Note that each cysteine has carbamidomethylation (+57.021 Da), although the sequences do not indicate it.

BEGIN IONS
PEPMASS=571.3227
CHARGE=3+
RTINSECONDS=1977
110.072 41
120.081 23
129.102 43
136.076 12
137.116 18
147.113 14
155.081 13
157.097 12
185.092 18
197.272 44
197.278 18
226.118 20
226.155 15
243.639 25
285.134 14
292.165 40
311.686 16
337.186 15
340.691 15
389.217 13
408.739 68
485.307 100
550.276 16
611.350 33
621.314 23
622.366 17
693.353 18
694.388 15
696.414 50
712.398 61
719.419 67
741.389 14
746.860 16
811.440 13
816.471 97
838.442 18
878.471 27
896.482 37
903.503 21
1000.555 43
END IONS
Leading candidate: KPGLSQTPSPPHPQLK
Conf.: almost certain
Mods: none; Chemical formula: C77H126N22O22; Monoisotopic mass: 1710.9417 Da; Share of listed intensity explained: 66%; Backbone bonds with an ion: 9 of 15; Source protein: Cortactin-binding protein 2 (CTTNBP2, Q8WZ74); Position in protein: 549-564; Organism: Homo sapiens; Observed mass: 1710.946 Da
Peak annotations: y1 (147.113); y4 (485.307); y5 (622.366); y5++ (311.686); y6 (719.419); y7 (816.471); y7++ (408.739); y8 (903.503); y9 (1000.555); b2 (226.155); b6 (611.350); b7 (712.398); b9 (896.482); y1-H2O (129.102); b7-H2O (694.388); b9-H2O (878.471); PG internal (155.081); PS-CO internal (157.097); PS internal (185.092); PQ internal (226.118); imm H (110.072)

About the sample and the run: Species sampled: Homo sapiens. Sample details: strain: HEK293; material: cells; method: SILAC labelling; fraction: 03. Proteins were proteolysed with trypsin. Dissociation method: HCD.